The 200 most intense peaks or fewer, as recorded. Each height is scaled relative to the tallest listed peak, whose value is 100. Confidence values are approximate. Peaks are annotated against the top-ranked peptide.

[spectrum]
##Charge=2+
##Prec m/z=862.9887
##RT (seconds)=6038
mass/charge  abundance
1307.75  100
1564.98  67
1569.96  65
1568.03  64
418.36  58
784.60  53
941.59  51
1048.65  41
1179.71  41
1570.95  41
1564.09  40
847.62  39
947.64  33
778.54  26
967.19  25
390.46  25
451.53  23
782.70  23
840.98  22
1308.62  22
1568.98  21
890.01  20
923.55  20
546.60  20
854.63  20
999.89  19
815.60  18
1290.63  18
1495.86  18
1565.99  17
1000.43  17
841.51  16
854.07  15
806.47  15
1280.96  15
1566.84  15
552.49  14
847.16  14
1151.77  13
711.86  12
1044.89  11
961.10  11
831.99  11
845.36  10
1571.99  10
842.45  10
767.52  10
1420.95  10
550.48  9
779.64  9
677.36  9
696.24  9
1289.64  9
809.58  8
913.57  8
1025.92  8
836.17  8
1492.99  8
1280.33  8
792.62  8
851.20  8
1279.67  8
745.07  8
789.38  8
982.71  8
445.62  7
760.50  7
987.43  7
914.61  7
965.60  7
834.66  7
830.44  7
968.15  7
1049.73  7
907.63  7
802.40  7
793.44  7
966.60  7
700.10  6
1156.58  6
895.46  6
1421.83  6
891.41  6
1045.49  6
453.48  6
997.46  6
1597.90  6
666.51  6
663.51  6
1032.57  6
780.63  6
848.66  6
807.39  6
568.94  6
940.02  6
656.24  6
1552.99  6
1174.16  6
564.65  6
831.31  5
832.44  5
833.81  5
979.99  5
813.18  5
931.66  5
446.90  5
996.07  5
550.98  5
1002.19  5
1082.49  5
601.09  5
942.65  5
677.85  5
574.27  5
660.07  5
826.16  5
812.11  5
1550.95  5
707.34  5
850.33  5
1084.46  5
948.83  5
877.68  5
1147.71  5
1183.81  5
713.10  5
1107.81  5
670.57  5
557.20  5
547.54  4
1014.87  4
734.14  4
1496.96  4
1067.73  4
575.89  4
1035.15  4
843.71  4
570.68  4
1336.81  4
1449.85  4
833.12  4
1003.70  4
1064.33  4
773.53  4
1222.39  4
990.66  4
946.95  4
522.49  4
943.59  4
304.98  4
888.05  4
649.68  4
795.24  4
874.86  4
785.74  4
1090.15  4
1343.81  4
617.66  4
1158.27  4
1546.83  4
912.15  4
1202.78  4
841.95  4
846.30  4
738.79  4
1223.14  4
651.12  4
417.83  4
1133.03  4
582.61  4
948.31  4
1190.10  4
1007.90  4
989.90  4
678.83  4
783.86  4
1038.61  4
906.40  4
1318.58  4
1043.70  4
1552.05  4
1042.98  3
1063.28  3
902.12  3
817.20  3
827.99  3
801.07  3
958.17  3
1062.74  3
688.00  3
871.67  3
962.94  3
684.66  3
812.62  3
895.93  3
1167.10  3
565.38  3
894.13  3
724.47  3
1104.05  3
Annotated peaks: 784.60 y(7), 947.64 y(8), 1048.65 y(9), 1179.71 y(10), 1307.75 y(11), 418.36 b(1), 677.36 b(3), 778.54 b(4), 941.59 b(5), 1038.61 b(6), 1151.77 b(7), 1336.81 b(9), 1449.85 b(10), 1550.95 b(11), 767.52 y(7)-NH3, 760.50 b(4)-H2O, 923.55 b(5)-H2O, 390.46 a(1), 913.57 a(5), 854.07 precursor-H2O++, 779.64 b(4) M+1, 785.74 y(7) M+1, 942.65 b(5) M+1, 1049.73 y(9) M+1, 1308.62 y(11) M+1, 1552.05 b(11) M+1
Suggested sequence: (tmtpro)-IQMTYPLQGLTR, very high
Mass error: +0.7 ppm | Backbone bonds with an ion: 10 of 11 | Protein: Cell adhesion molecule 1 (Cadm1, Q8R5M8) | Taxon: Mus musculus | Cleavage: one end was not made by the enzyme | Order not shown by the fragments: Q8-G9

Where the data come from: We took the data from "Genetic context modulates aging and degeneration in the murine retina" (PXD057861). The origin of the sample is Mus musculus. Sample details: material: retina; mixed conditions: nine mouse strains at 4, 12 and 18 months, both sexes, plus pooled carrier channel. Protein cleavage by trypsin. These are CID spectra acquired on Orbitrap Eclipse. Fragment tolerance: 0.5 m/z.